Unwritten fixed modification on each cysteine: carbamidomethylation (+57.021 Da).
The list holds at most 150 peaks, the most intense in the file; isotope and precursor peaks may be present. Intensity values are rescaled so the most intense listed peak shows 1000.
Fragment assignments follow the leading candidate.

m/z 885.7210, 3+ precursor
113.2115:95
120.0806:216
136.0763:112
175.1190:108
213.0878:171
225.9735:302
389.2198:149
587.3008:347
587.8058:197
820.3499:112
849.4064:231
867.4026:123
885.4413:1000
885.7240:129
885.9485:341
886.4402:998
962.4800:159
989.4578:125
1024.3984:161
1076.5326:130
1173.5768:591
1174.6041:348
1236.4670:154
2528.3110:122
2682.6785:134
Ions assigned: 120.0806 = immonium F, 175.1190 = y1+, 213.0878 = internal DP, 389.2198 = b3+, 587.3008 = y10++, 587.8058 = y10++ M+1, 849.4064 = y7+, 885.7240 = parent+++, 962.4800 = y8+, 1024.3984 = b8+, 1076.5326 = y9+, 1173.5768 = y10+, 1236.4670 = b10+
Sequence: FLQMCNDDPDVM(+15.99)PNLTDDFPVR
Confidence: 0.85
Modified residues: oxidation on M12; Monoisotopic mass: 2654.1451 Da; Error: -1.5 ppm; Observed mass: 2654.141 Da; Order not fixed by the main ion series: F1-Q3, M4-D8, P9-D10, V11-M12, T16-V21

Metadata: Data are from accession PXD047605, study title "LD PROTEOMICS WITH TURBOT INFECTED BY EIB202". The sample derives from Scophthalmus maximus. Experimental condition: material: liver lipid droplets; time: 48 hours post-injection; treatment: PBS injection (control). Digested with trypsin. The instrument was Q Exactive HF, and the fragmentation method was HCD.